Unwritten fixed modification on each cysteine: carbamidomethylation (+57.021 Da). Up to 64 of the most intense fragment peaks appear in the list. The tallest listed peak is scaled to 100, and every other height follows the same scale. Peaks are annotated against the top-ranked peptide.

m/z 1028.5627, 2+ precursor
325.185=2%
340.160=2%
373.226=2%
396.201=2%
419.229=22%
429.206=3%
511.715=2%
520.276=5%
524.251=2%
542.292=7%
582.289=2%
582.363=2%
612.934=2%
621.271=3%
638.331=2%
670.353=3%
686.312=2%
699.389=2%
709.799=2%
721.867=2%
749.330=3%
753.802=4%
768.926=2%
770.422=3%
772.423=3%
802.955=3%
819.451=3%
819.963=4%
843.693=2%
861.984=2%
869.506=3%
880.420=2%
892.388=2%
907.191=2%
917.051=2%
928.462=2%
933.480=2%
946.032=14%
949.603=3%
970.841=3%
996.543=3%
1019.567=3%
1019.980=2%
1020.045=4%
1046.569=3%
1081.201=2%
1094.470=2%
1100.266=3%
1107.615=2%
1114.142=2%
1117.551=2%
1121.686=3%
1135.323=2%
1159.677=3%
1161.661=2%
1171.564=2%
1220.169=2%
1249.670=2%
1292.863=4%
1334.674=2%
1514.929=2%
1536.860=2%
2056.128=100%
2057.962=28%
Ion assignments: 419.229 (y4), 520.276 (y5), 770.422 (y7), 933.480 (y8), 1046.569 (y9), 429.206 (b4), 542.292 (b5), 670.353 (b6), 1536.860 (b13), 768.926 (b13²⁺), 819.451 (b14²⁺), 946.032 (b17²⁺), 340.160 (b3-H2O), 1019.567 (parent-H2O²⁺), 1020.045 (parent-NH3²⁺), 2056.128 (parent)
Peptide call: DKNALQNIILYHLTPGVF
Probability: 99%
Calculated monoisotopic mass: 2055.1153 Da
Precursor error: -2.2 ppm
Matched intensity: 56%
From protein: Periostin (POSTN, Q15063)
Neutral mass: 2055.111 Da
Specificity: one end was not made by the enzyme
Order not shown by the fragments: D1-A4, N7-I9, H12-L13, P15-V17

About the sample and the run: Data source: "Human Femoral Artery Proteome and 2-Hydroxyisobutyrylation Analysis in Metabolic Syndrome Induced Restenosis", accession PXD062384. The sample was taken from Homo sapiens. Proteolytic enzyme: trypsin. Spectra were acquired on timsTOF Pro. Note that fragments of known charge are reported as if singly charged.